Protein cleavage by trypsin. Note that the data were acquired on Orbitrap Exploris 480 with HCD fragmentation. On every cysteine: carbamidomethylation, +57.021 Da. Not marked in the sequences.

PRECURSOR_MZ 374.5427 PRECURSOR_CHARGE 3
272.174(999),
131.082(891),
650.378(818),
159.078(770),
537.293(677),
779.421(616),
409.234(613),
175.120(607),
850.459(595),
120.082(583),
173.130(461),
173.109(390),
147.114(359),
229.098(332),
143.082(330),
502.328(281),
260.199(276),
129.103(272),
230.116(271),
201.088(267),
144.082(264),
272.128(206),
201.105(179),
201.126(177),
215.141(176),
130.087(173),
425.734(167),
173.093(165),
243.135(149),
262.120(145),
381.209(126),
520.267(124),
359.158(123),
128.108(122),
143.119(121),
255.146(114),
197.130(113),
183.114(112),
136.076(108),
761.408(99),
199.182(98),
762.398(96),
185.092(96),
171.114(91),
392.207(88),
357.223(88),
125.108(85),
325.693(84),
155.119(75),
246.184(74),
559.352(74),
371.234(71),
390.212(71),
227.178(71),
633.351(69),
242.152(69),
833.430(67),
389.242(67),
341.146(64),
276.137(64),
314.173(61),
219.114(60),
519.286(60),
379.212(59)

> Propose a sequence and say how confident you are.
1) LSAAELQHPR [0.99]

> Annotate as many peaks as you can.
int(SA-CO): 131.082
int(AA): 143.082
int(SA): 159.078
int(AE-CO): 173.093
a2: 173.130
y1: 175.120
b2-H2O: 183.114
int(AE): 201.088
b2: 201.126
int(EL-CO): 215.141
int(SAA): 230.116
int(LQ): 242.152
int(EL): 243.135
y2-NH3: 255.146
int(AAE): 272.128
y2: 272.174
int(AEL): 314.173
y5++: 325.693
int(SAAE): 359.158
int(LQH): 379.212
y6-H2O++: 381.209
y6++: 390.212
y3-NH3: 392.207
y3: 409.234
y7++: 425.734
y4-H2O: 519.286
y4-NH3: 520.267
y4: 537.293
y5-NH3: 633.351
y5: 650.378
y6-H2O: 761.408
y6-NH3: 762.398
y6: 779.421
y7: 850.459

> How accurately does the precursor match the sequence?
Against the calculated m/z of 374.5402, the error is +6.6 ppm.